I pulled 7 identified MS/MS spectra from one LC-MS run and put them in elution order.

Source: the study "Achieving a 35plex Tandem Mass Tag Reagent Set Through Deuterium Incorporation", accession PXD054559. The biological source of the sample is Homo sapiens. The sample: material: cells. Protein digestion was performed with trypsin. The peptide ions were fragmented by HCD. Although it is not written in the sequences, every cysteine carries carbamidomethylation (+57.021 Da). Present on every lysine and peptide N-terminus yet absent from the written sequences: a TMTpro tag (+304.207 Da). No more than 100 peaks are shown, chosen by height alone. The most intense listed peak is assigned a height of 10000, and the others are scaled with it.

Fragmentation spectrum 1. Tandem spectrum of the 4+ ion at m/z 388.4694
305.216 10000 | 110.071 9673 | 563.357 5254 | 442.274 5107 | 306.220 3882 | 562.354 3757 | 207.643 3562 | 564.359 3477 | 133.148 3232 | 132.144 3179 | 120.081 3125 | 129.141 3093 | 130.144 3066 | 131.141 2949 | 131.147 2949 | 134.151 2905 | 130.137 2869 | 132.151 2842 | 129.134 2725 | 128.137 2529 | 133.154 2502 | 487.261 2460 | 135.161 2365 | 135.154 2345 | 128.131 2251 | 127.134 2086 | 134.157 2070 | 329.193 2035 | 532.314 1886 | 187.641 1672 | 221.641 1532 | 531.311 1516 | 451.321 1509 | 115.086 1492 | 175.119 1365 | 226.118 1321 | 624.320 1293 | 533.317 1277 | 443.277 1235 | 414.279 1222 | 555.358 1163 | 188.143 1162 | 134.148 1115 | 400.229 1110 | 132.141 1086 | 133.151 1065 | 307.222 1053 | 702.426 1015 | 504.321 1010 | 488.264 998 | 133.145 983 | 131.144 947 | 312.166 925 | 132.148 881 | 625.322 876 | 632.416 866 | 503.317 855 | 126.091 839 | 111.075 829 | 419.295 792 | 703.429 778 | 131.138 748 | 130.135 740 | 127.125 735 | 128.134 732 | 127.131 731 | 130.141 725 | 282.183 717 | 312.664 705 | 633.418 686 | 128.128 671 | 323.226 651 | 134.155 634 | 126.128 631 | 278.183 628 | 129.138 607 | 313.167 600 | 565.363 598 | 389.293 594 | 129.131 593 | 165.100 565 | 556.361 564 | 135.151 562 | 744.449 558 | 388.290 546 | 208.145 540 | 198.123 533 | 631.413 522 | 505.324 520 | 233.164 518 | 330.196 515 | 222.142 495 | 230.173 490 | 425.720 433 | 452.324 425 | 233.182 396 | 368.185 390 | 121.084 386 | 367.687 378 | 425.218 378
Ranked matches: {"HLFPQHSAPGR": "high"}
Modified residues: only the fixed ones
Calculated monoisotopic mass: 1549.8438 Da
Backbone bonds with an ion: 8 of 10
Peak annotations:
mz,ion
175.119,y1+
329.193,y3+
165.100,y3++
400.229,y4+
487.261,y5+
624.320,y6+
312.664,y6++
425.218,y8++
442.274,b1+
221.641,b1++
555.358,b2+
278.183,b2++
702.426,b3+
312.166,y3-NH3+
367.687,y7-H2O++
368.185,y7-NH3++
414.279,a1+
198.123,int(PQ-CO)
226.118,int(PQ)
110.071,imm(H)
120.081,imm(F)
305.216,tag ion
126.128,reporter
127.125,reporter
127.131,reporter
127.134,reporter
128.128,reporter
128.131,reporter
128.134,reporter
128.137,reporter
129.131,reporter
129.134,reporter
129.138,reporter
129.141,reporter
130.135,reporter
130.137,reporter
130.141,reporter
130.144,reporter
131.138,reporter
131.141,reporter
131.144,reporter
131.147,reporter
132.141,reporter
132.144,reporter
132.148,reporter
132.151,reporter
133.145,reporter
133.148,reporter
133.151,reporter
133.154,reporter
134.148,reporter
134.151,reporter
134.155,reporter
134.157,reporter
135.151,reporter
135.154,reporter
135.161,reporter
111.075,imm(H) M+1
121.084,imm(F) M+1
222.142,b1++ M+1
306.220,tag ion M+1
307.222,tag ion M+2
330.196,y3+ M+1
443.277,b1+ M+1
488.264,y5+ M+1
556.361,b2+ M+1
625.322,y6+ M+1
703.429,b3+ M+1

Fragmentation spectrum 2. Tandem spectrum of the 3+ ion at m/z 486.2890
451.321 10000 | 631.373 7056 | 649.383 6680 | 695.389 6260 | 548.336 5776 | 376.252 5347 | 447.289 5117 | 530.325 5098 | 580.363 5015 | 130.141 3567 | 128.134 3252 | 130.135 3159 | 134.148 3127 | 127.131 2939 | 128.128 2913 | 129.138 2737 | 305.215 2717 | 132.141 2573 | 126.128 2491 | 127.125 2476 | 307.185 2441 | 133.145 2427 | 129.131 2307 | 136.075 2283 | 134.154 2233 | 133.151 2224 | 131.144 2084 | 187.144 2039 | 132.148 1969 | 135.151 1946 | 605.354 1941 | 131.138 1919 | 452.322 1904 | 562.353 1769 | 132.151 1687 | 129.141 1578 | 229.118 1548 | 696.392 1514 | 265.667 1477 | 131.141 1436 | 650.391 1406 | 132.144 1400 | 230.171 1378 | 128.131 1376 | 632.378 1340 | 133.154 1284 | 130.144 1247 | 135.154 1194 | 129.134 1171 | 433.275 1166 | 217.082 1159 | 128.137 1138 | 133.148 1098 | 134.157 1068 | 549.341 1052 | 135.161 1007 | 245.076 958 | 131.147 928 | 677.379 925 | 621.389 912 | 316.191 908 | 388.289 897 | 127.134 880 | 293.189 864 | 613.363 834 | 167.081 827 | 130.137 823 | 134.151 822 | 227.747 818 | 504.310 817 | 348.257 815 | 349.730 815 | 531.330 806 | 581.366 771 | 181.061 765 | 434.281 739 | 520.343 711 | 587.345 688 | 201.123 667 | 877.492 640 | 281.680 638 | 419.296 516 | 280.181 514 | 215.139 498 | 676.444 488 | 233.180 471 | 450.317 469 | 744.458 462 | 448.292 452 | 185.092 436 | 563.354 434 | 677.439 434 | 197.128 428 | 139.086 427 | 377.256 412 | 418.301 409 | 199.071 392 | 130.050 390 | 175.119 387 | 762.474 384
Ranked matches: {"AATTLDEK": "high"}
Modified residues: only the fixed ones
Calculated monoisotopic mass: 1455.8430 Da
Backbone bonds with an ion: 7 of 7
Peak annotations:
mz,ion
451.321,y1+
580.363,y2+
695.389,y3+
376.252,b1+
447.289,b2+
548.336,b3+
649.383,b4+
762.474,b5+
877.492,b6+
562.353,y2-H2O+
281.680,y2-H2O++
677.379,y3-H2O+
530.325,b3-H2O+
631.373,b4-H2O+
744.458,b5-H2O+
348.257,a1+
419.296,a2+
520.343,a3+
621.389,a4+
187.144,int(TL-CO)
197.128,int(TL-H2O)
201.123,int(LD-CO)
215.139,int(TL)
217.082,int(DE-CO)
229.118,int(LD)
245.076,int(DE)
305.215,tag ion
126.128,reporter
127.125,reporter
127.131,reporter
127.134,reporter
128.128,reporter
128.131,reporter
128.134,reporter
128.137,reporter
129.131,reporter
129.134,reporter
129.138,reporter
129.141,reporter
130.135,reporter
130.137,reporter
130.141,reporter
130.144,reporter
131.138,reporter
131.141,reporter
131.144,reporter
131.147,reporter
132.141,reporter
132.144,reporter
132.148,reporter
132.151,reporter
133.145,reporter
133.148,reporter
133.151,reporter
133.154,reporter
134.148,reporter
134.151,reporter
134.154,reporter
134.157,reporter
135.151,reporter
135.154,reporter
135.161,reporter
377.256,b1+ M+1
448.292,b2+ M+1
452.322,y1+ M+1
531.330,b3-H2O+ M+1
549.341,b3+ M+1
563.354,y2-H2O+ M+1
581.366,y2+ M+1
632.378,b4-H2O+ M+1
650.391,b4+ M+1
696.392,y3+ M+1

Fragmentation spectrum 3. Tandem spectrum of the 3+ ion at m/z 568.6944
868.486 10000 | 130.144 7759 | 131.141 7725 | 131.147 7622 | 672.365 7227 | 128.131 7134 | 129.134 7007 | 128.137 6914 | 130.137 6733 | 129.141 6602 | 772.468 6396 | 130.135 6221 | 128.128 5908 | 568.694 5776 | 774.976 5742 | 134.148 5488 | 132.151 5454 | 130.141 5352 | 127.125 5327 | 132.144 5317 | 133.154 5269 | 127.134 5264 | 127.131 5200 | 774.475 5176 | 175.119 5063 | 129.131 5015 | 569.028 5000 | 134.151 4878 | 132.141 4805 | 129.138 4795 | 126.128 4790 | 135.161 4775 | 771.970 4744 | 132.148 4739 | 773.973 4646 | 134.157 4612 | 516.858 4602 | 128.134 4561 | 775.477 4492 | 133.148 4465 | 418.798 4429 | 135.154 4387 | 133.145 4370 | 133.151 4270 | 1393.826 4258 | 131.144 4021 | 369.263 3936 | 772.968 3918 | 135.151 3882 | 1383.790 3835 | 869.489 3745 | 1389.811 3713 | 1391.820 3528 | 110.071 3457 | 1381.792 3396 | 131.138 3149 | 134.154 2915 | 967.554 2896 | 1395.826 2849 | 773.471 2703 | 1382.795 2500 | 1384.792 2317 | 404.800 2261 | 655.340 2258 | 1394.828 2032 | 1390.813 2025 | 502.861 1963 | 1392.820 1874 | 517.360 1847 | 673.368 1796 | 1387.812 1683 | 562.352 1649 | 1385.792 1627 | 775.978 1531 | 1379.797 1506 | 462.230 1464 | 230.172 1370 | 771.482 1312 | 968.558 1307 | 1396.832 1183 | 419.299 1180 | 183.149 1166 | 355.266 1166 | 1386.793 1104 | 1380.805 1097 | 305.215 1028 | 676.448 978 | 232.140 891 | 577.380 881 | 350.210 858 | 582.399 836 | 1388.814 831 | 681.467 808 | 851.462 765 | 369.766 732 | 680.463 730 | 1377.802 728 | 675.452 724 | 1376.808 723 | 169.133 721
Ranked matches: {"KVPVPIGTER": "high"}
Modified residues: only the fixed ones
Calculated monoisotopic mass: 1703.0591 Da
Backbone bonds with an ion: 5 of 9
Peak annotations:
mz,ion
175.119,y1+
462.230,y4+
672.365,y6+
868.486,y8+
967.554,y9+
369.263,b1++
418.798,b2++
516.858,b4++
655.340,y6-NH3+
851.462,y8-NH3+
568.694,p+++
305.215,tag ion
126.128,reporter
127.125,reporter
127.131,reporter
127.134,reporter
128.128,reporter
128.131,reporter
128.134,reporter
128.137,reporter
129.131,reporter
129.134,reporter
129.138,reporter
129.141,reporter
130.135,reporter
130.137,reporter
130.141,reporter
130.144,reporter
131.138,reporter
131.141,reporter
131.144,reporter
131.147,reporter
132.141,reporter
132.144,reporter
132.148,reporter
132.151,reporter
133.145,reporter
133.148,reporter
133.151,reporter
133.154,reporter
134.148,reporter
134.151,reporter
134.154,reporter
134.157,reporter
135.151,reporter
135.154,reporter
135.161,reporter
369.766,b1++ M+1
419.299,b2++ M+1
517.360,b4++ M+1
569.028,p+++ M+1
673.368,y6+ M+1
869.489,y8+ M+1
968.558,y9+ M+1

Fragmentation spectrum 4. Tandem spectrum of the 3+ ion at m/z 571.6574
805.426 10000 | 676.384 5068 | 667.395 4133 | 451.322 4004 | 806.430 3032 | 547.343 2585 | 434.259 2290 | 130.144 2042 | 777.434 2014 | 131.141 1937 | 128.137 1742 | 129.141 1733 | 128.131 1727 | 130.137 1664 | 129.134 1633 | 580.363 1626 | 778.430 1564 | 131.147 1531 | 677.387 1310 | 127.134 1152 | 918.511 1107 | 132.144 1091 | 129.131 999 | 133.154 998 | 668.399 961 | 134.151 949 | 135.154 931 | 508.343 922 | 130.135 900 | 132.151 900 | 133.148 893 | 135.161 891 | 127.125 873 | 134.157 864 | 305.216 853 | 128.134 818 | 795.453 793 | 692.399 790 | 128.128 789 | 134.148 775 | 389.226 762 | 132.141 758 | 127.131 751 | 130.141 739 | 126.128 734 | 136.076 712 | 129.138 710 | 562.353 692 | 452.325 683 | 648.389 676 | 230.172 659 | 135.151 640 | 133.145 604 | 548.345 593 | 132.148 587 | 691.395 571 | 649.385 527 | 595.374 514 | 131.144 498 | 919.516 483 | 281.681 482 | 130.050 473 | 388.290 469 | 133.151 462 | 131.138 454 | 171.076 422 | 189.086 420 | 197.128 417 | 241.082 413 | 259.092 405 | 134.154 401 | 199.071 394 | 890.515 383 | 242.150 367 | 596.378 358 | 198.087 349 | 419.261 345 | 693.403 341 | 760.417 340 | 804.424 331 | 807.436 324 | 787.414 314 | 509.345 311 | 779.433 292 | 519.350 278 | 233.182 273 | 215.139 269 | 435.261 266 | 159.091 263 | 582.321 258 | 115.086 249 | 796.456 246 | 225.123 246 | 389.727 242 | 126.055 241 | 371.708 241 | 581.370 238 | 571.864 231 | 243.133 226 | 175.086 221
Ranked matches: {"ELEEIQSEK": "high"}
Modified residues: only the fixed ones
Calculated monoisotopic mass: 1711.9489 Da
Backbone bonds with an ion: 8 of 8
Peak annotations:
mz,ion
451.322,y1+
580.363,y2+
667.395,y3+
795.453,y4+
434.259,b1+
547.343,b2+
676.384,b3+
805.426,b4+
918.511,b5+
562.353,y2-H2O+
281.681,y2-H2O++
649.385,y3-H2O+
389.226,y4-H2O++
787.414,b4-H2O+
519.350,a2+
648.389,a3+
777.434,a4+
890.515,a5+
215.139,int(LE-CO)
225.123,int(LE-H2O)
241.082,int(EE-H2O)
242.150,int(IQ)
243.133,int(LE)
259.092,int(EE)
305.216,tag ion
126.128,reporter
127.125,reporter
127.131,reporter
127.134,reporter
128.128,reporter
128.131,reporter
128.134,reporter
128.137,reporter
129.131,reporter
129.134,reporter
129.138,reporter
129.141,reporter
130.135,reporter
130.137,reporter
130.141,reporter
130.144,reporter
131.138,reporter
131.141,reporter
131.144,reporter
131.147,reporter
132.141,reporter
132.144,reporter
132.148,reporter
132.151,reporter
133.145,reporter
133.148,reporter
133.151,reporter
133.154,reporter
134.148,reporter
134.151,reporter
134.154,reporter
134.157,reporter
135.151,reporter
135.154,reporter
135.161,reporter
389.727,y4-H2O++ M+1
435.261,b1+ M+1
452.325,y1+ M+1
548.345,b2+ M+1
581.370,y2+ M+1
668.399,y3+ M+1
677.387,b3+ M+1
778.430,a4+ M+1
779.433,a4+ M+2
796.456,y4+ M+1
806.430,b4+ M+1
807.436,b4+ M+2
919.516,b5+ M+1

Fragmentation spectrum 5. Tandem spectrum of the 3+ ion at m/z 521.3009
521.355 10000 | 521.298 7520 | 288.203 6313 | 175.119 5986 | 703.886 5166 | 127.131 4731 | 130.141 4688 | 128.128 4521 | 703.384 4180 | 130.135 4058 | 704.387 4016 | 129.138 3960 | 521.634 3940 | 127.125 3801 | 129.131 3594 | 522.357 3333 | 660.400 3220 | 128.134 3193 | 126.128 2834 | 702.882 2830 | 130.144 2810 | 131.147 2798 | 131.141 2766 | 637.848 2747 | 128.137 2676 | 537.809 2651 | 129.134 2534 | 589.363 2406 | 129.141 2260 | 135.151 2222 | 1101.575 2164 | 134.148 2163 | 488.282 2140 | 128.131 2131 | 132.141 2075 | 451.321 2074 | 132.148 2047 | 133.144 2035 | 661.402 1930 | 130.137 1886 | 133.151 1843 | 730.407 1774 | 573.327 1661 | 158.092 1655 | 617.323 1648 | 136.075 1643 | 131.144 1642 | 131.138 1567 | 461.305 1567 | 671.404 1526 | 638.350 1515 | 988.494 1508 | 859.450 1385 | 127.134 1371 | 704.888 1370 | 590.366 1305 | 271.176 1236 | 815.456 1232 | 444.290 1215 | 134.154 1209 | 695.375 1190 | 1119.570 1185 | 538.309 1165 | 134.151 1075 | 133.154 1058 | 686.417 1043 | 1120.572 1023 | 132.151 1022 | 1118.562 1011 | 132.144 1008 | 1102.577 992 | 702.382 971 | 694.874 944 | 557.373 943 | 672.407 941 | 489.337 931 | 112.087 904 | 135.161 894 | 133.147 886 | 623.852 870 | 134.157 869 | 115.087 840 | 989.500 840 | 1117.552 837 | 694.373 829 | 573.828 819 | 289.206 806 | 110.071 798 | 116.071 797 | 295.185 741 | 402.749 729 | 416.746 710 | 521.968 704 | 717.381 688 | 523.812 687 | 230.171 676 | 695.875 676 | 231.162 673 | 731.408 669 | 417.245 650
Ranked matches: {"RIEELEAELR": "high"}
Modified residues: only the fixed ones
Calculated monoisotopic mass: 1560.8796 Da
Backbone bonds with an ion: 9 of 9
Peak annotations:
mz,ion
175.119,y1+
288.203,y2+
488.282,y4+
617.323,y5+
730.407,y6+
859.450,y7+
988.494,y8+
1101.575,y9+
231.162,b1++
416.746,b4++
537.809,b6++
573.327,b7++
637.848,b8++
158.092,y1-NH3+
271.176,y2-NH3+
557.373,b2-NH3+
686.417,b3-NH3+
815.456,b4-NH3+
521.298,p+++
112.087,imm(R-NH3)
126.128,reporter
127.125,reporter
127.131,reporter
127.134,reporter
128.128,reporter
128.131,reporter
128.134,reporter
128.137,reporter
129.131,reporter
129.134,reporter
129.138,reporter
129.141,reporter
130.135,reporter
130.137,reporter
130.141,reporter
130.144,reporter
131.138,reporter
131.141,reporter
131.144,reporter
131.147,reporter
132.141,reporter
132.144,reporter
132.148,reporter
132.151,reporter
133.144,reporter
133.147,reporter
133.151,reporter
133.154,reporter
134.148,reporter
134.151,reporter
134.154,reporter
134.157,reporter
135.151,reporter
135.161,reporter
289.206,y2+ M+1
417.245,b4++ M+1
521.634,p+++ M+1
521.968,p+++ M+2
538.309,b6++ M+1
573.828,b7++ M+1
638.350,b8++ M+1
731.408,y6+ M+1
989.500,y8+ M+1
1102.577,y9+ M+1

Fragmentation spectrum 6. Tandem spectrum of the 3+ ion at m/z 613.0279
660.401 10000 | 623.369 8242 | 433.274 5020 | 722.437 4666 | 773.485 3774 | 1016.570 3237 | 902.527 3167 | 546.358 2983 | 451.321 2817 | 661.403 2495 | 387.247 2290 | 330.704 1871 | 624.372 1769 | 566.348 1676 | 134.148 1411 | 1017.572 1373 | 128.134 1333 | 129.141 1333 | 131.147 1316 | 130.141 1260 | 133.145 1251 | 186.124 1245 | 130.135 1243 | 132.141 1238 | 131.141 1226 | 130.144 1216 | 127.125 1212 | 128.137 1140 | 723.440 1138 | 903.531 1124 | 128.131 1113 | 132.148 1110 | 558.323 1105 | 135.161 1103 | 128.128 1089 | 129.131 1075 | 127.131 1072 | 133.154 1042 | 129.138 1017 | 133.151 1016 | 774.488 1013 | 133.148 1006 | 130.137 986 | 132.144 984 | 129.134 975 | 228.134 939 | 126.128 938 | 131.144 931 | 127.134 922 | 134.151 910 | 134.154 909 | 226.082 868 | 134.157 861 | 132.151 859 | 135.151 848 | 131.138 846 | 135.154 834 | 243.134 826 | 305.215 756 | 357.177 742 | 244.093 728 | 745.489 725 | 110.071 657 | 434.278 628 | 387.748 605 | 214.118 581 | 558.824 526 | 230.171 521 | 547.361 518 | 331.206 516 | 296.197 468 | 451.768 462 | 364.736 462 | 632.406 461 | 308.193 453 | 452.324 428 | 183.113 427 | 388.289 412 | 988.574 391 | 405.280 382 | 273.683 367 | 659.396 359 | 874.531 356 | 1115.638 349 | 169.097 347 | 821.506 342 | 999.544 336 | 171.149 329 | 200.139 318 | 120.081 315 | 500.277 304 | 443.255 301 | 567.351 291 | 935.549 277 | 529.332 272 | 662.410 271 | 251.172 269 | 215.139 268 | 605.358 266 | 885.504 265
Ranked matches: {"QLNLENVVGDK": "high"}
Modified residues: only the fixed ones
Calculated monoisotopic mass: 1836.0602 Da
Backbone bonds with an ion: 10 of 10
Peak annotations:
mz,ion
451.321,y1+
566.348,y2+
623.369,y3+
722.437,y4+
821.506,y5+
935.549,y6+
433.274,b1+
546.358,b2+
660.401,b3+
773.485,b4+
902.527,b5+
1016.570,b6+
1115.638,b7+
605.358,y3-H2O+
529.332,b2-NH3+
885.504,b5-NH3+
999.544,b6-NH3+
405.280,a1+
632.406,a3+
745.489,a4+
874.531,a5+
988.574,a6+
186.124,int(NV-CO)
200.139,int(LN-CO)
214.118,int(NV)
215.139,int(LE-CO)
226.082,int(EN-H2O)
228.134,int(LN)
243.134,int(LE)
244.093,int(EN)
357.177,int(NLE)
305.215,tag ion
126.128,reporter
127.125,reporter
127.131,reporter
127.134,reporter
128.128,reporter
128.131,reporter
128.134,reporter
128.137,reporter
129.131,reporter
129.134,reporter
129.138,reporter
129.141,reporter
130.135,reporter
130.137,reporter
130.141,reporter
130.144,reporter
131.138,reporter
131.141,reporter
131.144,reporter
131.147,reporter
132.141,reporter
132.144,reporter
132.148,reporter
132.151,reporter
133.145,reporter
133.148,reporter
133.151,reporter
133.154,reporter
134.148,reporter
134.151,reporter
134.154,reporter
134.157,reporter
135.151,reporter
135.154,reporter
135.161,reporter
434.278,b1+ M+1
452.324,y1+ M+1
547.361,b2+ M+1
567.351,y2+ M+1
624.372,y3+ M+1
661.403,b3+ M+1
662.410,b3+ M+2
723.440,y4+ M+1
774.488,b4+ M+1
903.531,b5+ M+1
1017.572,b6+ M+1

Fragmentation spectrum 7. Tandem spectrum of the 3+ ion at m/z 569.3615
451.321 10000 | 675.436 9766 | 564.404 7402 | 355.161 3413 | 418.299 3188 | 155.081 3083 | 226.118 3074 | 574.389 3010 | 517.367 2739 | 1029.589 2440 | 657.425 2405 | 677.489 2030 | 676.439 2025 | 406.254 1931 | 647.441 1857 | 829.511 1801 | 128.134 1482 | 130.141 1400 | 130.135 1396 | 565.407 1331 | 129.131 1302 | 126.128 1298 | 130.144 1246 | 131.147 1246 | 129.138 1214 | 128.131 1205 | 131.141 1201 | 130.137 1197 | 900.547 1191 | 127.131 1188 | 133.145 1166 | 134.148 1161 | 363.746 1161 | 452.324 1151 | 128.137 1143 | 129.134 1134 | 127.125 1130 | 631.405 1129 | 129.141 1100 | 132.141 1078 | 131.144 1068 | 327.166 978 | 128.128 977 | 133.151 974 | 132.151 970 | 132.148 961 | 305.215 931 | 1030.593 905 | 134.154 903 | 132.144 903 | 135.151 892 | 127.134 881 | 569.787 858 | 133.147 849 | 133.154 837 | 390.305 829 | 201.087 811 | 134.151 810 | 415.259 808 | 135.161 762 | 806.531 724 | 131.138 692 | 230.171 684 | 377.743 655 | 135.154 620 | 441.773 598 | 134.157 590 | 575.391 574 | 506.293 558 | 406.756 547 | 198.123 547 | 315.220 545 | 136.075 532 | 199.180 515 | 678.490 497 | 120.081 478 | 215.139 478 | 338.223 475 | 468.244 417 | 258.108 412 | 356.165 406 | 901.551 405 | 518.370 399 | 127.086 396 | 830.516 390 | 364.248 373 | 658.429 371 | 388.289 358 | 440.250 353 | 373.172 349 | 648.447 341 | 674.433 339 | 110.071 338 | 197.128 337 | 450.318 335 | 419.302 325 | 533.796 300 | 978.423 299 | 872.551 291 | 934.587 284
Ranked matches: {"LVGTPGAELLK": "high"}
Modified residues: only the fixed ones
Calculated monoisotopic mass: 1705.0635 Da
Backbone bonds with an ion: 10 of 10
Peak annotations:
mz,ion
451.321,y1+
564.404,y2+
677.489,y3+
806.531,y4+
934.587,y6+
418.299,b1+
517.367,b2+
574.389,b3+
675.436,b4+
829.511,b6+
900.547,b7+
1029.589,b8+
657.425,b4-H2O+
390.305,a1+
647.441,a4+
872.551,a7+
127.086,int(PG-CO)
155.081,int(PG)
201.087,int(AE)
226.118,int(PGA)
258.108,int(GAE)
327.166,int(TPGA)
355.161,int(PGAE)
468.244,int(PGAEL)
305.215,tag ion
126.128,reporter
127.125,reporter
127.131,reporter
127.134,reporter
128.128,reporter
128.131,reporter
128.134,reporter
128.137,reporter
129.131,reporter
129.134,reporter
129.138,reporter
129.141,reporter
130.135,reporter
130.137,reporter
130.141,reporter
130.144,reporter
131.138,reporter
131.141,reporter
131.144,reporter
131.147,reporter
132.141,reporter
132.144,reporter
132.148,reporter
132.151,reporter
133.145,reporter
133.147,reporter
133.151,reporter
133.154,reporter
134.148,reporter
134.151,reporter
134.154,reporter
134.157,reporter
135.151,reporter
135.154,reporter
135.161,reporter
356.165,int(PGAE) M+1
419.302,b1+ M+1
452.324,y1+ M+1
518.370,b2+ M+1
565.407,y2+ M+1
575.391,b3+ M+1
648.447,a4+ M+1
658.429,b4-H2O+ M+1
676.439,b4+ M+1
678.490,y3+ M+1
830.516,b6+ M+1
901.551,b7+ M+1
1030.593,b8+ M+1